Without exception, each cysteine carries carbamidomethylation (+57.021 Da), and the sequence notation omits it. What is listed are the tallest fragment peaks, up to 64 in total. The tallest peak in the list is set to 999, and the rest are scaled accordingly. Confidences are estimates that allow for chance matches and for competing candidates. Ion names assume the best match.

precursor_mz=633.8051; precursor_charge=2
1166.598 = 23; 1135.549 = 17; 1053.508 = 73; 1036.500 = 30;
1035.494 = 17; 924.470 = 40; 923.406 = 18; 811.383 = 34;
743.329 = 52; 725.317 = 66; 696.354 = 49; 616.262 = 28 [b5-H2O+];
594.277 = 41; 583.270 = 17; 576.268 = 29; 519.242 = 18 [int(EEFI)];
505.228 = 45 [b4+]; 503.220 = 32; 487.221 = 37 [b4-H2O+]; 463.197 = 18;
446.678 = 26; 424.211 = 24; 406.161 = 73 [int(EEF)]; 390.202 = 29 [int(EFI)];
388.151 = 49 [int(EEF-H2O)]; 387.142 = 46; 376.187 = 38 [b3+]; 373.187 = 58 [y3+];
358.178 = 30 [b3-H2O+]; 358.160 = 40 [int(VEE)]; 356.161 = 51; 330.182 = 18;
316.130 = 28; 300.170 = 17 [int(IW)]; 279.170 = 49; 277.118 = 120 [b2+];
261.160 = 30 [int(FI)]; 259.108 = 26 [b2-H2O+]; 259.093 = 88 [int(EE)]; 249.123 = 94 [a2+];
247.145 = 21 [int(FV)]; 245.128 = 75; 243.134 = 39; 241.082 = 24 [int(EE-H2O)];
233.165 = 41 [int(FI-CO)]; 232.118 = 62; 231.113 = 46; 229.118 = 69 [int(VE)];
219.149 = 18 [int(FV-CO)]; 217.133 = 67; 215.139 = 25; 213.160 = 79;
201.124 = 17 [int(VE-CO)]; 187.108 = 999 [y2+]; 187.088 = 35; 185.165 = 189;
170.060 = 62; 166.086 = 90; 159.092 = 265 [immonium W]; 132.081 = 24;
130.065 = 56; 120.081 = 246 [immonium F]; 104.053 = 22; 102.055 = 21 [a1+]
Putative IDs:
#1 EFVEEFIWPA | 0.99
PTMs: none
Chemical formula: C63H83N11O17
Mass error: -0.9 ppm
Explained intensity: 60%
Bonds covered: 5 of 9
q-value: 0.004
Taxon: Homo sapiens
Cleavage: one end was not made by the enzyme

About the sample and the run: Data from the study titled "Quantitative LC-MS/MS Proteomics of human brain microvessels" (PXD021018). Sampled organism(s): Homo sapiens. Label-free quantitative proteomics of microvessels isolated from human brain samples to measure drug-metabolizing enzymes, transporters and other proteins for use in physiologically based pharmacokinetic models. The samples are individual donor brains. Sample conditions: material: brain microvessels; extract: tryptic peptides (FASP). The peptides come from proteins digested with trypsin. How were the spectra acquired? On Q Exactive HF, using HCD.